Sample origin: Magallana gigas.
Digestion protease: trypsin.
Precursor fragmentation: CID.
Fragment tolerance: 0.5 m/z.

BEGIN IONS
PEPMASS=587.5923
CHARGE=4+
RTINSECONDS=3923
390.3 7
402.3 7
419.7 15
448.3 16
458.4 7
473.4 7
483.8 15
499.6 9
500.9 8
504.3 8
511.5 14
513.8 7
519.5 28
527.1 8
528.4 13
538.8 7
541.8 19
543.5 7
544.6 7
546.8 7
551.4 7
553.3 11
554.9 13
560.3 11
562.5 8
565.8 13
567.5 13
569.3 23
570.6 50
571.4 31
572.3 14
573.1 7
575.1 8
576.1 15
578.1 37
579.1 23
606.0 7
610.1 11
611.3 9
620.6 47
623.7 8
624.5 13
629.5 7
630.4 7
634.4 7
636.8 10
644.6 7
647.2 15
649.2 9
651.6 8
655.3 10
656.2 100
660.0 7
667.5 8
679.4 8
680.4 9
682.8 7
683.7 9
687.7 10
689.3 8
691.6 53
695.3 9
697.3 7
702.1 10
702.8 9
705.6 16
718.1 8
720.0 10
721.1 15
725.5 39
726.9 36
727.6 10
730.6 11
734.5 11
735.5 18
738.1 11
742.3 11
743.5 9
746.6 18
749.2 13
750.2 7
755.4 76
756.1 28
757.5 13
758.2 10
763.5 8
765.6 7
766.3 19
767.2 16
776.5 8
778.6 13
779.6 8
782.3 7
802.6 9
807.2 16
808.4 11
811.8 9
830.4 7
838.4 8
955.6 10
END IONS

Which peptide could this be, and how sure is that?
#1 TIKPTAIIGAAAVPHAFTEGIIR, probability 99%

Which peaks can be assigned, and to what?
[(458.4, "y4"), (620.6, "y11 2+"), (656.2, "y12 2+"), (691.6, "y13 2+"), (726.9, "y14 2+"), (755.4, "y15 2+"), (725.5, "b7"), (519.5, "b11 2+"), (554.9, "b12 2+")]

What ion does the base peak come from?
Assignment for m/z 656.2: y12 2+, i.e. the last 12 residues (AVPHAFTEGIIR), charge 2+.